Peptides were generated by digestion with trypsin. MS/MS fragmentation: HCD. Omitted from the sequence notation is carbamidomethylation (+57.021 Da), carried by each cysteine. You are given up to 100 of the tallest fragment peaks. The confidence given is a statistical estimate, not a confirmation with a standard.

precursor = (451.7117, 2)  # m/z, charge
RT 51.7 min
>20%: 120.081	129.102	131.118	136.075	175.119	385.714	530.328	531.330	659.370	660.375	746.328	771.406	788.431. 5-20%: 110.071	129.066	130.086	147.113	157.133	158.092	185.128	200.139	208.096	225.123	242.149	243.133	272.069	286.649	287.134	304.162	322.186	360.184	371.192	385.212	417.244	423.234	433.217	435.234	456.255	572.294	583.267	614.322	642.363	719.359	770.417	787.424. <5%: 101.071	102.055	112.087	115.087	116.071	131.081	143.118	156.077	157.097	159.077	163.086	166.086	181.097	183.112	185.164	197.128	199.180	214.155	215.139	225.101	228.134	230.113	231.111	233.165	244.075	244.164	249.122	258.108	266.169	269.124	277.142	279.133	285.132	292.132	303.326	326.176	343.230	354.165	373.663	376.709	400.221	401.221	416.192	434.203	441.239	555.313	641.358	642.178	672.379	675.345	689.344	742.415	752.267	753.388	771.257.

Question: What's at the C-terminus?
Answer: R, that is, arginine.

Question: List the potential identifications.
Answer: GVYCTFR
Confidence in the match: 95%

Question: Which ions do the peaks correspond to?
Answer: immonium R-NH3 at 112.087, immonium F at 120.081, a2 at 129.102, immonium Y at 136.075, b2 at 157.097, y1-NH3 at 158.092, y1 at 175.119, y4++ at 292.132, y2 at 322.186, y5++ at 373.663, y3 at 423.234, y4 at 583.267, y5 at 746.328

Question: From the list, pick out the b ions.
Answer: b2.